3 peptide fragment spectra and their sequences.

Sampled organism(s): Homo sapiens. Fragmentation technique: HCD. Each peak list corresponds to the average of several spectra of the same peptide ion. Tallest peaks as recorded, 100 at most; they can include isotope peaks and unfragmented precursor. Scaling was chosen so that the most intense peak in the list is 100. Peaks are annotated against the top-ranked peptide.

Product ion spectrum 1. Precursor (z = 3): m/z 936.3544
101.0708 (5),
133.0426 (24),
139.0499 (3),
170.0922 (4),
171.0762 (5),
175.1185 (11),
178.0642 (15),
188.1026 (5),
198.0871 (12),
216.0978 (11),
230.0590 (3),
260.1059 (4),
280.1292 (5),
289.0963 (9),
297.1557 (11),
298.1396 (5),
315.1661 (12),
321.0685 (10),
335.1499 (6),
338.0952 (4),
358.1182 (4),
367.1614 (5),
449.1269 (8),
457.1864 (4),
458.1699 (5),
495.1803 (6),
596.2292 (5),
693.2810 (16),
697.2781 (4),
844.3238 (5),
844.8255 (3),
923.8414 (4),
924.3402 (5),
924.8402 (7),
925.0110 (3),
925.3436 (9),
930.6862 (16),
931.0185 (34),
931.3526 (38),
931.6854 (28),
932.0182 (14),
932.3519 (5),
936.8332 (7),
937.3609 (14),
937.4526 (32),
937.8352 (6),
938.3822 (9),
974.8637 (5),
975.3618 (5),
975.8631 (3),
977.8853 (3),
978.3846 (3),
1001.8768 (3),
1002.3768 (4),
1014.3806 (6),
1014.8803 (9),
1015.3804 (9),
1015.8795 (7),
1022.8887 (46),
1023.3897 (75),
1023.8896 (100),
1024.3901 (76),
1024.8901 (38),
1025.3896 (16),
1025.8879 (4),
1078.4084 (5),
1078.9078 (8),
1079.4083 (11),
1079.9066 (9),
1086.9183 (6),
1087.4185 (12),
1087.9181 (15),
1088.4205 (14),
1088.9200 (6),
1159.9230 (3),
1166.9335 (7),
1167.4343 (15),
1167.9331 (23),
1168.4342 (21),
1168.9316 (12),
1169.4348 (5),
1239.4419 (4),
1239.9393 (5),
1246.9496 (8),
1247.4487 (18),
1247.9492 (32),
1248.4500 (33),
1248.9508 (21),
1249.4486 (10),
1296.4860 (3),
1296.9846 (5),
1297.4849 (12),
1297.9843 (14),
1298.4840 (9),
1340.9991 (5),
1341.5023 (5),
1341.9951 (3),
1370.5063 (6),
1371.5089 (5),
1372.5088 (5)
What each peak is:
1023.8896,y15++ 13C2
1024.3901,y15++ 13C3
1023.3897,y15++ 13C
1022.8887,y15++
931.3526,precursor-NH3+++ 13C2
931.0185,precursor-NH3+++ 13C
1248.4500,y18++ 13C3
1247.9492,y18++ 13C2
931.6854,precursor-NH3+++ 13C3
133.0426,C(cam) immonium
1167.9331,y17++ 13C2
1168.4342,y17++ 13C3
1247.4487,y18++ 13C
930.6862,precursor-NH3+++
1087.9181,y16++ 13C2
1167.4343,y17++ 13C
1297.9843,y19++ 13C3
1088.4205,y16++ 13C3
198.0871,b2-H2O
1297.4849,y19++ 13C2
315.1661,b3
1087.4185,y16++ 13C
297.1557,b3-H2O
216.0978,b2
175.1185,y1
1079.4083,y16-NH3++ 13C2
925.3436,y13++ 13C3
1015.3804,y15-NH3++ 13C2
1014.8803,y15-NH3++ 13C
1079.9066,y16-NH3++ 13C3
449.1269,internal-C[Carbamidomethyl]C[Carbamidomethyl]Q
1078.9078,y16-NH3++ 13C
1246.9496,y18++
1015.8795,y15-NH3++ 13C3
924.8402,y13++ 13C2
1166.9335,y17++
1086.9183,y16++
1370.5063,y10
1014.3806,y15-NH3++
335.1499,y2
495.1803,y3
188.1026,a2
298.1396,b3-NH3
458.1699,b4-NH3
924.3402,y13++ 13C
1296.9846,y19++ 13C
1372.5088,y10 13C2
1371.5089,y10 13C
1078.4084,y16-NH3++
101.0708,a1
596.2292,y4
923.8414,y13++
697.2781,y5
457.1864,b4-H2O
1296.4860,y19++
Top hit: QSVC[Carbamidomethyl]C[Carbamidomethyl]QPTC[Carbamidomethyl]C[Carbamidomethyl]RPQC[Carbamidomethyl]C[Carbamidomethyl]QTTC[Carbamidomethyl]C[Carbamidomethyl]R 99%
Molecular formula: C102H171N39O38S8
Calculated mass: 2806.0413 Da
From protein: Keratin-associated protein 4-4 (KRTAP4-4, Q9BYR3)

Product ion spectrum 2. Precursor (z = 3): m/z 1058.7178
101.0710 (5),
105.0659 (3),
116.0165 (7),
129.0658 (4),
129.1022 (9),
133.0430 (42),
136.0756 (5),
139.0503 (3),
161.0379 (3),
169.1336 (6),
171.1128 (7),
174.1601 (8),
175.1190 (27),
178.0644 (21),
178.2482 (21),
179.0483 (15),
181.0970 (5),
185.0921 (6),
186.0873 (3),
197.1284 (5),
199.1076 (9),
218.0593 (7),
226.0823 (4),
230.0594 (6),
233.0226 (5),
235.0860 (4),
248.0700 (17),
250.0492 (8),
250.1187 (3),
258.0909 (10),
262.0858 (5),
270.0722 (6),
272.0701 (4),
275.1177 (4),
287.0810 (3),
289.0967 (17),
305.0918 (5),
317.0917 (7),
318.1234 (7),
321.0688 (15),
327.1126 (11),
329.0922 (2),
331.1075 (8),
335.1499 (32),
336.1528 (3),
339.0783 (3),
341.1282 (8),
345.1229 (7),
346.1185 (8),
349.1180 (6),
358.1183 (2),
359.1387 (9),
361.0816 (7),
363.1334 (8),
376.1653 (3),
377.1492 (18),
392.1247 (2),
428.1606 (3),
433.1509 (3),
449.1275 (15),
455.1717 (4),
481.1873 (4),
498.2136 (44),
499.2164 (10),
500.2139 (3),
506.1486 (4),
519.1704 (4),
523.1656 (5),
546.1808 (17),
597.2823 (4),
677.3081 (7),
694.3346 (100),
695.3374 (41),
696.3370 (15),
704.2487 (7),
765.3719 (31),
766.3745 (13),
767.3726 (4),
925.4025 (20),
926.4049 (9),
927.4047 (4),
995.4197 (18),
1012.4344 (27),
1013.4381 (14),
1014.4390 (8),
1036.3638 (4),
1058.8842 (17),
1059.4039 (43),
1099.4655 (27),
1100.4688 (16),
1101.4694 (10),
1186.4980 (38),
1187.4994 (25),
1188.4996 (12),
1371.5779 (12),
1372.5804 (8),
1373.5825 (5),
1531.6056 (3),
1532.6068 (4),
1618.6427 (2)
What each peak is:
694.3346,y5
498.2136,y3
133.0430,a1
695.3374,y5 13C
1186.4980,y10
335.1499,y2
765.3719,y6
175.1190,y1
1099.4655,y9
1012.4344,y8
1187.4994,y10 13C
925.4025,y7
289.0967,internal-C[Carbamidomethyl]Q
546.1808,internal-PC[Carbamidomethyl]C[Carbamidomethyl]Q
248.0700,b2
1100.4688,y9 13C
321.0688,internal-C[Carbamidomethyl]C[Carbamidomethyl]
449.1275,internal-C[Carbamidomethyl]C[Carbamidomethyl]Q
696.3370,y5 13C2
1013.4381,y8 13C
766.3745,y6 13C
1371.5779,y12
1188.4996,y10 13C2
258.0909,internal-PC[Carbamidomethyl]
499.2164,y3 13C
1101.4694,y9 13C2
199.1076,internal-TP
359.1387,internal-TPC[Carbamidomethyl]
926.4049,y7 13C
331.1075,b3-H2O
346.1185,internal-C[Carbamidomethyl]GQ
1372.5804,y12 13C
1014.4390,y8 13C2
341.1282,internal-TPC[Carbamidomethyl]-H2O
218.0593,internal-C[Carbamidomethyl]G
171.1128,internal-TP-CO
677.3081,y5-NH3
318.1234,y2-NH3
169.1336,internal-PV-CO
349.1180,b3
230.0594,b2-H2O
305.0918,internal-C[Carbamidomethyl]GS
181.0970,internal-TP-H2O
101.0710,Q immonium
197.1284,internal-PV
262.0858,internal-TC[Carbamidomethyl]
1373.5825,y12 13C2
136.0756,Y immonium
519.1704,internal-TPC[Carbamidomethyl]C[Carbamidomethyl]
597.2823,y4
767.3726,y6 13C2
481.1873,y3-NH3
927.4047,y7 13C2
1532.6068,y13 13C
1531.6056,y13
336.1528,y2 13C
287.0810,internal-C[Carbamidomethyl]GS-H2O
433.1509,internal-SC[Carbamidomethyl]GQ
500.2139,y3 13C2
428.1606,b4-H2O
186.0873,internal-GQ
1618.6427,y14
392.1247,internal-C[Carbamidomethyl]GSS
Top hit: C[Carbamidomethyl]STPC[Carbamidomethyl]C[Carbamidomethyl]QPTC[Carbamidomethyl]C[Carbamidomethyl]GSSC[Carbamidomethyl]GQSSSC[Carbamidomethyl]APVYC[Carbamidomethyl]R 99%
Molecular formula: C118H188N40O47S8
Calculated mass: 3173.1316 Da
From protein: Keratin-associated protein 9-3 (KRTAP9-3, Q9BYQ3)

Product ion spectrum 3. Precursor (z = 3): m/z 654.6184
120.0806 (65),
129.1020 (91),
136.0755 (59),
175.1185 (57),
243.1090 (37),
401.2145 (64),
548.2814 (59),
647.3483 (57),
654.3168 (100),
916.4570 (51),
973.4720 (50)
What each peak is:
120.0806,F immonium
401.2145,y3
548.2814,y4
175.1185,y1
647.3483,y5
916.4570,y8
973.4720,y9
243.1090,b2
Top hit: NQGQESGAGC[Carbamidomethyl]GPGDVFPER 90%
Molecular formula: C79H120N26O31S
Calculated mass: 1960.8334 Da
From protein: Keratinocyte proline-rich protein (KPRP, Q5T749)